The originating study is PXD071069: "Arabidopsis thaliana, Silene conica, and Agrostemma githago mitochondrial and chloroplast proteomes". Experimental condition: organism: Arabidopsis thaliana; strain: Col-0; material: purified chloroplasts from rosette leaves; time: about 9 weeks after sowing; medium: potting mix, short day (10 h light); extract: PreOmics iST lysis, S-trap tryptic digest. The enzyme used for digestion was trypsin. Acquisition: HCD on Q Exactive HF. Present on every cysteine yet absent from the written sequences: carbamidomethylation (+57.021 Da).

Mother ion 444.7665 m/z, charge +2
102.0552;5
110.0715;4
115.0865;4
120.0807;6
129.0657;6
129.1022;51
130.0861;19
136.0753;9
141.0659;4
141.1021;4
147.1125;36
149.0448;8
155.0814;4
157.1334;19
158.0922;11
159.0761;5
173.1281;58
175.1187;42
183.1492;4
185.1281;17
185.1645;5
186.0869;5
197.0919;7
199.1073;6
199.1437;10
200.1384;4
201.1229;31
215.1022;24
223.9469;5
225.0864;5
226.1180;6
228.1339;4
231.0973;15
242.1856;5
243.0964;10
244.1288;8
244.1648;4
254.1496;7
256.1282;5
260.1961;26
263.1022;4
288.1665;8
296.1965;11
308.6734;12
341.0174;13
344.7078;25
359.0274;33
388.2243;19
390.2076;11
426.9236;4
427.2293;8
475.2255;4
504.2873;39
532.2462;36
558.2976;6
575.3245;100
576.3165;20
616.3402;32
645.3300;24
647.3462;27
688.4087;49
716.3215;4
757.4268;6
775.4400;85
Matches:
1) ISIASNKR 99%
PTMs: none
Chemical formula: C37H69N13O12
Mass error: -0.5 ppm
Matched intensity: 49%
Bonds covered: 5 of 7
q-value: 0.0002
Observed mass: 887.518 Da
Order not shown by the fragments: S5-K7
Fragment assignments:
175.12 → y1+
504.29 → y4+
575.32 → y5+
288.17 → y5++
688.41 → y6+
344.71 → y6++
775.44 → y7+
388.22 → y7++
201.12 → b2+
158.09 → y1-NH3+
558.30 → y5-NH3+
757.43 → y7-H2O+
296.20 → b3-H2O+
173.13 → a2+
141.07 → internal AS-H2O
157.13 → internal IA-CO
159.08 → internal AS
185.13 → internal IA